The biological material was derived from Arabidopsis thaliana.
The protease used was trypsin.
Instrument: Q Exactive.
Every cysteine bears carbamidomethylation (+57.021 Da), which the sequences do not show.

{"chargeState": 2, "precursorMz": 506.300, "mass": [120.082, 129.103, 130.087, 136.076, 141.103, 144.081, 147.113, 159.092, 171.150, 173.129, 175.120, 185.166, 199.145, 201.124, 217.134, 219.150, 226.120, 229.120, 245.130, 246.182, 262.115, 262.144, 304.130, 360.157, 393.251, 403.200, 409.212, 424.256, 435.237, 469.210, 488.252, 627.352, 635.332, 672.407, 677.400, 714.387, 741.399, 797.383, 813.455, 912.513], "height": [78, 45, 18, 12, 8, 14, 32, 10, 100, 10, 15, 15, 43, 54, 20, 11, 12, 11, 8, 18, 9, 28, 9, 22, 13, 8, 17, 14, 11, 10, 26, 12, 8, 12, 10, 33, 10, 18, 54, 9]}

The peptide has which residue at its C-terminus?
Lysine [K].

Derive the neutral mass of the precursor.
1010.585 Da = 2 × (m/z − 1.00728).

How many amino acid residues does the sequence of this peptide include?
The peptide has 9 residues.

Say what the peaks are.
120.082  Imm-F
129.103  y1-H2O
130.087  y1-NH3
147.113  y1
171.150  a2
199.145  b2
246.182  y2
393.251  y3
469.210  SSFF internal
627.352  y5
714.387  y6
813.455  y7
912.513  y8

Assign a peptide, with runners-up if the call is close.
VVVSSFFVK
ID confidence: 99%

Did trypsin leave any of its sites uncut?
No missed sites.

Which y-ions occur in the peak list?
y1, y2, y3, y5, y6, y7 and y8.

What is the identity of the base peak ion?
The ion observed at m/z 171.150 is a2. It represents the first 2 residues (VV), charge 1+, minus CO.